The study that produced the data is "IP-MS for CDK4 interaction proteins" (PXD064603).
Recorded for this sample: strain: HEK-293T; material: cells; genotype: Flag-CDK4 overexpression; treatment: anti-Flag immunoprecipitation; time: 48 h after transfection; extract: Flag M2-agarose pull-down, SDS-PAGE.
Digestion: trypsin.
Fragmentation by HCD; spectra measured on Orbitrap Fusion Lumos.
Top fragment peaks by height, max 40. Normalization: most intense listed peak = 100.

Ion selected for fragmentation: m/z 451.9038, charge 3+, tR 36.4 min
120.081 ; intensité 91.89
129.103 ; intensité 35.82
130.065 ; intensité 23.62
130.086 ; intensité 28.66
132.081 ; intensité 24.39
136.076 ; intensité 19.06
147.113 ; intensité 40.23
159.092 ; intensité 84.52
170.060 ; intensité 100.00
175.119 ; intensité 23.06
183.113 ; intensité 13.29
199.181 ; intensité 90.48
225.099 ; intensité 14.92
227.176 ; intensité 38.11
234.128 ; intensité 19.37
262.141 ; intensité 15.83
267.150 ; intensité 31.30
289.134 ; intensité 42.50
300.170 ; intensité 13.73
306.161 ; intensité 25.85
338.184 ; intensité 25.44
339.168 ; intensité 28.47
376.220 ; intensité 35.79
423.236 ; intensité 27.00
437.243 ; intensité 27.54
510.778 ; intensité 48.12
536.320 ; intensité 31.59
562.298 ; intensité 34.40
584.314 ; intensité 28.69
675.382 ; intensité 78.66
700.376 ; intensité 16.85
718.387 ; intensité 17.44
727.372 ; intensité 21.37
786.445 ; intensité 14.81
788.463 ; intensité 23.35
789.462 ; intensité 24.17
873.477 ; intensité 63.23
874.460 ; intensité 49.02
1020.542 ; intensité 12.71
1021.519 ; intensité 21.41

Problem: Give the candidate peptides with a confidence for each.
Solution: WFFSGRPLTDK (near certain)

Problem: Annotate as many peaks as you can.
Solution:
120.08  immonium F
129.10  y1-18
130.09  y1-17
147.11  y1
159.09  immonium W
262.14  y2
306.16  a2
437.24  y8^2+
510.78  y9^2+
584.31  y10^2+
786.45  y7
873.48  y8
1020.54  y9

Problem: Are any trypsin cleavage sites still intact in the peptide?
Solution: Missed sites: 0.

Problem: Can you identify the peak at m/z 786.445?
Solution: m/z 786.445 is due to y7, that is, the last 7 residues (GRPLTDK), charge 1+.

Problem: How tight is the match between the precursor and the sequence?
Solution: The calculated m/z equals 451.9032; accordingly, the error equals +1.4 ppm.

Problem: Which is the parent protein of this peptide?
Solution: Ubiquitin domain-containing protein 2 (UBTD2, Q8WUN7), residues 194 to 204.